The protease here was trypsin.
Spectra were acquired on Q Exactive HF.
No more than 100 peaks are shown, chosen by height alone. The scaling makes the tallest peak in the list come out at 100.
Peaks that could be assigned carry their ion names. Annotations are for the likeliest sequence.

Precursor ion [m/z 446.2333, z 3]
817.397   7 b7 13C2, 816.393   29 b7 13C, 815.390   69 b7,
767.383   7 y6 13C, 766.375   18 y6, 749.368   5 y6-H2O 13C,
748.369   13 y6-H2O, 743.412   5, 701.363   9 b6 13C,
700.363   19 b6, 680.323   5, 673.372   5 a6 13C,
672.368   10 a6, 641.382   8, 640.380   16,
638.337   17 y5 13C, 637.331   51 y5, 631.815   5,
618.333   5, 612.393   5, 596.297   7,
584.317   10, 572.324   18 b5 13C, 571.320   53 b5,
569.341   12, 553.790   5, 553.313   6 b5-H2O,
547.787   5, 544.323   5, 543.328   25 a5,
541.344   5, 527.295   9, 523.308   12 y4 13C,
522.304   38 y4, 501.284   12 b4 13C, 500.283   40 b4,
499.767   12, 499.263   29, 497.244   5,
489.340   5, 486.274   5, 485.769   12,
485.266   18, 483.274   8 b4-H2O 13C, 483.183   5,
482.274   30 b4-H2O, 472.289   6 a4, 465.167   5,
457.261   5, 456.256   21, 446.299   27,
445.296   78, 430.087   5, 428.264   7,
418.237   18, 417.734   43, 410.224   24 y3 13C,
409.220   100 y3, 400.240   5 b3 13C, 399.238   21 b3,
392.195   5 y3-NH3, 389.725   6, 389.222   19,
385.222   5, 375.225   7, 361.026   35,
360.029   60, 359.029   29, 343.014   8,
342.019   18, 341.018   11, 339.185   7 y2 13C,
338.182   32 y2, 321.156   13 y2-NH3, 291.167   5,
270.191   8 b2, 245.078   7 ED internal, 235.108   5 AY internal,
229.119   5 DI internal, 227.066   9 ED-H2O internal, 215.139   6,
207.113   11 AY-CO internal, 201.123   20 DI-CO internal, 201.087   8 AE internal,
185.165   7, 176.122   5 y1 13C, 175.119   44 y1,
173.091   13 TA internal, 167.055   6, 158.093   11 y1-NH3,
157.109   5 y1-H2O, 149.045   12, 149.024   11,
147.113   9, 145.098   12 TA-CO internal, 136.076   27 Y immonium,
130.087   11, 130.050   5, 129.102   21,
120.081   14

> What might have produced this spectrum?
RIETAEDIAYR
How sure: confident